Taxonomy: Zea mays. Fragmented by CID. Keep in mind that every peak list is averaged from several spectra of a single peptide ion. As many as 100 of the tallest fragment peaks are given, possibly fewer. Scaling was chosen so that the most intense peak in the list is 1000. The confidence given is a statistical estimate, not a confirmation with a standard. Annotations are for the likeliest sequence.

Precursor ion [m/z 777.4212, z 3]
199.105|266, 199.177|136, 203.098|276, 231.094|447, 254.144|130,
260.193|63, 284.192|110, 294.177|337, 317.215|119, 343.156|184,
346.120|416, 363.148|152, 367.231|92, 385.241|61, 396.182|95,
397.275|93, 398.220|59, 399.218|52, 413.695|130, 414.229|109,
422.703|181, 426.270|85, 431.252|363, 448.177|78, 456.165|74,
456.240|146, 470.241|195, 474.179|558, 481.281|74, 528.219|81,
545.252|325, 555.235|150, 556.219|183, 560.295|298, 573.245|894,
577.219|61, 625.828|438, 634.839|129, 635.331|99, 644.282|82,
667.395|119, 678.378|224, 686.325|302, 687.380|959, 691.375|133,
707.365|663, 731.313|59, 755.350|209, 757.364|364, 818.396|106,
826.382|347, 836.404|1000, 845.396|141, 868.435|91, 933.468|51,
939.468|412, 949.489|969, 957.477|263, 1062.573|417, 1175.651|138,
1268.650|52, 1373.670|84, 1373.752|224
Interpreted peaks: [(260.19, "y2+ +LK"), (317.22, "y3+ +G"), (431.25, "y4+ +N"), (560.30, "y5+ +E"), (707.37, "y6+ +F"), (836.40, "y7+ +E"), (949.49, "y8+ +L"), (1062.57, "y9+ +L"), (1175.65, "y10+ +I"), (1373.75, "y12+ +PT"), (687.38, "y12++"), (231.09, "b2+ +TE"), (346.12, "b3+ +D"), (474.18, "b4+ +Q"), (573.25, "b5+ +V"), (686.33, "b6+ +I"), (757.36, "b7+ +A"), (957.48, "b9+ +SI"), (1268.65, "b12+ +PTI"), (414.23, "y4-NH3+"), (818.40, "y7-H2O+"), (678.38, "y12-H2O++"), (456.17, "b4-H2O+"), (555.24, "b5-H2O+"), (556.22, "b5-NH3+"), (826.38, "b8-H2O+"), (939.47, "b9-H2O+"), (203.10, "a2+"), (545.25, "a5+"), (199.11, "internal PT"), (284.19, "internal VIA"), (343.16, "internal DQV"), (385.24, "internal IASI"), (399.22, "internal SIPT"), (448.18, "internal FENG"), (456.24, "internal DQVI"), (667.40, "internal PTILLE")]
Top candidate: TEDQVIASIPTILLEFENGLK
Probability correct: 99%
Molecular formula: C105H172N24O35
Calculated monoisotopic mass: 2329.2417 Da
Explained intensity: 77%